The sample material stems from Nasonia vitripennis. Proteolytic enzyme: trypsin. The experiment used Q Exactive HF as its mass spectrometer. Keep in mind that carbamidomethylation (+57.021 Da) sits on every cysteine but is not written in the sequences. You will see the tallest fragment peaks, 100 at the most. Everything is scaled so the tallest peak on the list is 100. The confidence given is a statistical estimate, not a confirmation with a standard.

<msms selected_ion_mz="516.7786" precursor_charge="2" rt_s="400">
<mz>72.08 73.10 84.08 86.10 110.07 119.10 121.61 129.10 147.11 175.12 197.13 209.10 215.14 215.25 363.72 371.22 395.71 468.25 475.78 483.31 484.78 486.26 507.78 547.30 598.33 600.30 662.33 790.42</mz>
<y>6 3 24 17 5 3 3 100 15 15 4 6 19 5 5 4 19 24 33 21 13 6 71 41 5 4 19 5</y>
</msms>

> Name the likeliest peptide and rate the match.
{"ELKDPM[+15.9949]KR": "98%"}

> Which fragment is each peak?
84.08 [Imm-K-NH3]; 86.10 [Imm-L/I]; 175.12 [y1]; 215.14 [a2]; 371.22 [b3]; 395.71 [y6(2+)]; 468.25 [b4-H2O]; 483.31 [y4-CH4SO]; 484.78 [precursor-CH4SO(2+)]; 486.26 [b4]; 507.78 [precursor-H2O(2+)]; 547.30 [y4]; 598.33 [y5-CH4SO]; 662.33 [y5]; 790.42 [y6]